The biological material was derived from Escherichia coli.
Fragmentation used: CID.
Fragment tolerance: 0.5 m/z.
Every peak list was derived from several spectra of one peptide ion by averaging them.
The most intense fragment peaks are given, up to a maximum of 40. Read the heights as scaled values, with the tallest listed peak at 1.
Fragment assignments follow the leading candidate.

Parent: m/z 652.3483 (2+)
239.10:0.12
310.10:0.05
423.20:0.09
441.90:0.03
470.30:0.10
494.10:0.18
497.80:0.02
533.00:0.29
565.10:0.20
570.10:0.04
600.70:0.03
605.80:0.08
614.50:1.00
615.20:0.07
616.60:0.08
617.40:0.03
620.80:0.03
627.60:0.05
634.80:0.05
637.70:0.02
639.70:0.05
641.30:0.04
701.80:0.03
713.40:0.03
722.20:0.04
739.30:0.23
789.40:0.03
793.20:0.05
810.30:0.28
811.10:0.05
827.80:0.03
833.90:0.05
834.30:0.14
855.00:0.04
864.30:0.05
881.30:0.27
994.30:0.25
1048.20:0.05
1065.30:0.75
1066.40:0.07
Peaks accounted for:
y2 +YG 239.10
y3 +A 310.10
y4 +L 423.20
y5 +A 494.10
y6 +A 565.10
y9 +PTA 834.30
b4 470.30
b7 +PTA 739.30
b8 +A 810.30
b9 +A 881.30
b10 +L 994.30
b11 +A 1065.30
b7-17 722.20
b8-17 793.20
b9-17 864.30
b11 13C 1066.40
Top candidate: IINEPTAAALAYG
Probability: 60%
Competing matches: LLNEPTAAAIAYG, 35%
These differ only by I and L, which have the same mass.